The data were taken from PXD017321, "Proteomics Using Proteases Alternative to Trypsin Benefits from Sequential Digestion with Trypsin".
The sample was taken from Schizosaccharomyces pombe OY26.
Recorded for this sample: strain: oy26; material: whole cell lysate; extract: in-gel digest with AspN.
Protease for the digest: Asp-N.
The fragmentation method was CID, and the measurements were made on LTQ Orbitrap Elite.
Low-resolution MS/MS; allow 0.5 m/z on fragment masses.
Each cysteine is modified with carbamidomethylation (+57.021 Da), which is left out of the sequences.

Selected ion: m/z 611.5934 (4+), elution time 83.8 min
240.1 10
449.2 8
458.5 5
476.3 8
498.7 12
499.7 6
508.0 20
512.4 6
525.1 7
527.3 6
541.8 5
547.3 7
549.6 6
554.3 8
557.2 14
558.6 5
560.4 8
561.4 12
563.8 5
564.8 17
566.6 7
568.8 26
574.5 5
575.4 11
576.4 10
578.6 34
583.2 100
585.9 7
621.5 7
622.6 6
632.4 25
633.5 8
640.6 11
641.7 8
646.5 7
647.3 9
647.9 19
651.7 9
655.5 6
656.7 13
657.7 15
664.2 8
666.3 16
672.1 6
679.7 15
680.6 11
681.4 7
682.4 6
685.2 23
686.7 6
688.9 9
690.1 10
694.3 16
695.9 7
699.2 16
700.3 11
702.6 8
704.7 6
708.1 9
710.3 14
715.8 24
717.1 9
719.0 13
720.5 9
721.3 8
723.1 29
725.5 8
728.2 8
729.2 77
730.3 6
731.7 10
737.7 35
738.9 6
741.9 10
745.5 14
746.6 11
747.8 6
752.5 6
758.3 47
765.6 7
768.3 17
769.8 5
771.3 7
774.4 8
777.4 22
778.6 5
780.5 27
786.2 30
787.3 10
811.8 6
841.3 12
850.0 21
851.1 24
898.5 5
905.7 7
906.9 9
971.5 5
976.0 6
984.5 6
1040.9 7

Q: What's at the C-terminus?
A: Serine, S.

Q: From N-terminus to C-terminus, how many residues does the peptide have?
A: A total of 23 residues.

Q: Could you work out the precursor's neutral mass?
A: That works out to 2442.344 Da: (m/z − 1.00728) × 4.

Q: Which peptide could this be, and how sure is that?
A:
* DGSGSVQRKVVQSLEKIGVLEKS (confidence 99%)

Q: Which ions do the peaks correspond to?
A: 476.3 (y(4)), 508.0 (b(10)++), 557.2 (b(11)++ or y(5)-H2O), 575.4 (y(5)), 621.5 (b(12)++), 632.4 (y(6)), 633.5 (y(6) isotope), 647.9 (y(17)+++), 666.3 (y(12)++), 715.8 (y(13)++), 729.2 (y(20)+++), 737.7 (b(21)+++), 745.5 (y(7)), 758.3 (y(21)+++), 786.2 (b(15)++), 850.0 (b(16)++), 906.9 (b(17)++ or y(16)++)

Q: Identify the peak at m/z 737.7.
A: That peak, m/z 737.7, is b(21)+++: the first 21 residues (DGSGSVQRKVVQSLEKIGVLE), charge 3+.

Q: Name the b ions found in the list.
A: b10, b12, b15, b16 and b21.

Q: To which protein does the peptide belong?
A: Small ribosomal subunit protein eS19A (rps1901, P58234), residues 94 to 116 (other genes whose proteins hold it: 1).